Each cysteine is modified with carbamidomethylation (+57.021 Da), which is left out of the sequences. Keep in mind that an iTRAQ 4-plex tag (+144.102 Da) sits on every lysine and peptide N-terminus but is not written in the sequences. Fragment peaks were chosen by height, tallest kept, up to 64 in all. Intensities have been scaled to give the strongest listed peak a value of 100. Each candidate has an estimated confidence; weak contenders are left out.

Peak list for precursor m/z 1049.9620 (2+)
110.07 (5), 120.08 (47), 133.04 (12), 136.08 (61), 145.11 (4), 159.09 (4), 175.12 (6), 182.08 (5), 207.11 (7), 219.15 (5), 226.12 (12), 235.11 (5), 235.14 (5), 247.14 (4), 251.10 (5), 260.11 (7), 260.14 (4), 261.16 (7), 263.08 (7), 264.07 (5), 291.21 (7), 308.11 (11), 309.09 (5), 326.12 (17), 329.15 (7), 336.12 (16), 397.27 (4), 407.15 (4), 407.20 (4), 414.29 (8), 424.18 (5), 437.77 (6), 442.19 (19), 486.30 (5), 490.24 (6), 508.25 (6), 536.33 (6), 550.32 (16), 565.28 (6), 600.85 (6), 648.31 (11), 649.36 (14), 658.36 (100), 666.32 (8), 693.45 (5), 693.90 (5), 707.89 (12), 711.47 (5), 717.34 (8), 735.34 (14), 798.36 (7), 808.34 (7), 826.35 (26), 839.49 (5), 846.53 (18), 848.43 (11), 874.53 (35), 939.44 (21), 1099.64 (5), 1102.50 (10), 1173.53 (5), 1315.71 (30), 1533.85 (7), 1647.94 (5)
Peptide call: DFTGTCIYAYGDYVFY
Chance of being right: 0.99
Competing matches: none found
Modified residues: only the fixed ones; Formula: C97[13C]3H131N18[15N]O29S; Calculated monoisotopic mass: 2097.9152 Da; Intensity explained: 37%; Cleavages seen: 11 of 15; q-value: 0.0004; Measured neutral mass: 2097.909 Da
Assignments: y1 at 182.08, y2 at 329.15, b1 at 260.14, b2 at 407.20, b3 at 508.25, b4 at 565.28, b5 at 666.32, b6 at 826.35, b7 at 939.44, b8 at 1102.50, b9 at 1173.53, b3-H2O at 490.24, b5-H2O at 648.31, b6-H2O at 808.34, a6 at 798.36, int. YGD at 336.12, int. AYGD at 407.15, imm. F at 120.08, imm. C(cam) at 133.04, imm. Y at 136.08, intact tag at 145.11

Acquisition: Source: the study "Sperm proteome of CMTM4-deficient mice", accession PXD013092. This one is from Mus musculus. Experimental condition: material: sperm; itraq mix: Cmtm4 knockout and wild type. For digestion, trypsin was used. Measured on Q Exactive.